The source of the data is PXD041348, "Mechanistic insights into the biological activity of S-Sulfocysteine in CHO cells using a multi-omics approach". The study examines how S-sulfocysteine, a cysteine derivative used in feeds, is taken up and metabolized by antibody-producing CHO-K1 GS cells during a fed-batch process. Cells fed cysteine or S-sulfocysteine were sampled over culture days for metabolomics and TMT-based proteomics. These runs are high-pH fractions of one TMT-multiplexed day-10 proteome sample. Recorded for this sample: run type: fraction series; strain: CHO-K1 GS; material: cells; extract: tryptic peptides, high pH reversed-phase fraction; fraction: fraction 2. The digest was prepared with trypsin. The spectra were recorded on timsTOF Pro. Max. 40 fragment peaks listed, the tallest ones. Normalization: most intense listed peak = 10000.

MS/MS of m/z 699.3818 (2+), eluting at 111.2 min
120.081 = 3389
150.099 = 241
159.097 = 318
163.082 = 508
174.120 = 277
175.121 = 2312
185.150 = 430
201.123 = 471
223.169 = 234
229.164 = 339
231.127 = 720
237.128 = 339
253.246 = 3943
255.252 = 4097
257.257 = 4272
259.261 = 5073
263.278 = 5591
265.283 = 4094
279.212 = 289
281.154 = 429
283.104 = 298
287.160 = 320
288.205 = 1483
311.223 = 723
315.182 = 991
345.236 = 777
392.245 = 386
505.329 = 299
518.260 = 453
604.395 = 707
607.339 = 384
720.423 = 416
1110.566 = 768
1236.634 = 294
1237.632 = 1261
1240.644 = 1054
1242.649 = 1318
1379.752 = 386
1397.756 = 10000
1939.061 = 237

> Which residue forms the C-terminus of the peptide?
That is arginine (R).

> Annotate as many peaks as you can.
175.121 [y1 +R]; 288.205 [y2 +L]; 518.260 [y4 +DD]; 392.245 [b1 +(tmtpro)-S]; 505.329 [b2 +L]; 604.395 [b3 +V]; 1110.566 [b7]; 1397.756 [p]; 120.081 [imm(F)]

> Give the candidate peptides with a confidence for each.
(tmtpro)-SLVFEDDLR (secure)